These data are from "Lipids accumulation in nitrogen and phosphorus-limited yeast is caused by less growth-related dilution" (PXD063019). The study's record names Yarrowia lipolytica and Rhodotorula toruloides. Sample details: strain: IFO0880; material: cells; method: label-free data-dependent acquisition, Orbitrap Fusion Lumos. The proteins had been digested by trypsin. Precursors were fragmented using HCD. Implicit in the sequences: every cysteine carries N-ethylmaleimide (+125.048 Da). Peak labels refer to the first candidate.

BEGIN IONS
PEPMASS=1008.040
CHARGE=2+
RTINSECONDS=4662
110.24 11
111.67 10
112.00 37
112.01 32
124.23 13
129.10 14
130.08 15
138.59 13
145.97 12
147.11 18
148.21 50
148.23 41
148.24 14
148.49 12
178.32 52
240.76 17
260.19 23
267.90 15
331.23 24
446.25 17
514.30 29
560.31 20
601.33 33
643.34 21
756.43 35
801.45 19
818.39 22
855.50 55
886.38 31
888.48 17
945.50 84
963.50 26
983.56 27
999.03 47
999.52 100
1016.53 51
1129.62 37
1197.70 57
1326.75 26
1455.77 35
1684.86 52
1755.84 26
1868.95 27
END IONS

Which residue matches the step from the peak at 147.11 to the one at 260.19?
Gap 113.08: leucine or isoleucine (L/I), residue mass 113.08.

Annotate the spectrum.
147.11: y1 +K
260.19: y2 +L
331.23: y3 +A
560.31: y5 +ND
818.39: y7 +EE
643.34: b6
756.43: b7 +L
855.50: b8 +V
983.56: b9 +Q
1197.70: b11 +TL
1326.75: b12 +E
1455.77: b13 +E
1684.86: b15 +ND
1868.95: b17 +AL
129.10: y1-H2O
130.08: y1-NH3
999.03: precursor-H2O++
999.52: precursor-NH3++

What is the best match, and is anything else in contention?
- RSTVAQLVQTLEENDALK, probability 99%
Likely interfering peptide: ADEWAAELLAGSTVSPAQAK, 2+, precursor 1008.01. Ions: y5 514.30, y6 601.33, y8 801.45, y9 888.48, y10 945.50, y11 1016.53, y12 1129.62